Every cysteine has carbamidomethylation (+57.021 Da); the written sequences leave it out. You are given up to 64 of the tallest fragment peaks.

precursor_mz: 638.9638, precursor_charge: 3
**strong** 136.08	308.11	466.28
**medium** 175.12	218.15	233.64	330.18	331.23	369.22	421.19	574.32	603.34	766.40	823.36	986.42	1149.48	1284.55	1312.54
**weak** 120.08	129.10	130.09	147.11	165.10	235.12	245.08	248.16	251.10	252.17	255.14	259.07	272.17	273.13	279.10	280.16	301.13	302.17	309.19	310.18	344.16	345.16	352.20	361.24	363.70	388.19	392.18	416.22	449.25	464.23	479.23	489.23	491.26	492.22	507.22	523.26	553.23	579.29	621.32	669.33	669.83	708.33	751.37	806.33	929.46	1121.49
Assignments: 175.12 -> y1 +R, 272.17 -> y2 +P, 369.22 -> y3 +P, 466.28 -> y4 +P, 233.64 -> y4^2, 603.34 -> y5 +H, 302.17 -> y5^2, 766.40 -> y6 +Y, 929.46 -> y7 +Y, 416.22 -> b4, 579.29 -> b5 +Y, 708.33 -> b6 +E, 823.36 -> b7 +D, 986.42 -> b8 +Y, 1149.48 -> b9 +Y, 1312.54 -> b10 +Y, 255.14 -> y2-NH3, 352.20 -> y3-NH3, 449.25 -> y4-NH3, 806.33 -> b7-NH3, 1121.49 -> a9, 1284.55 -> a10, 235.12 -> internal HP, 245.08 -> internal ED, 251.10 -> internal DY-CO, 273.13 -> internal YH-CO, 279.10 -> internal DY, 301.13 -> internal YH, 136.08 -> imm. Y
ID: RSTAYEDYYYHPPPR
Conf.: 99%
Also possible: nothing close
Formula: C88H119N23O26 | Bonds covered: 11 of 14 | Taxon: Homo sapiens | Stretches of unproven order: R1-A4

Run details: The sample was sourced from Homo sapiens. The fragments were produced by HCD.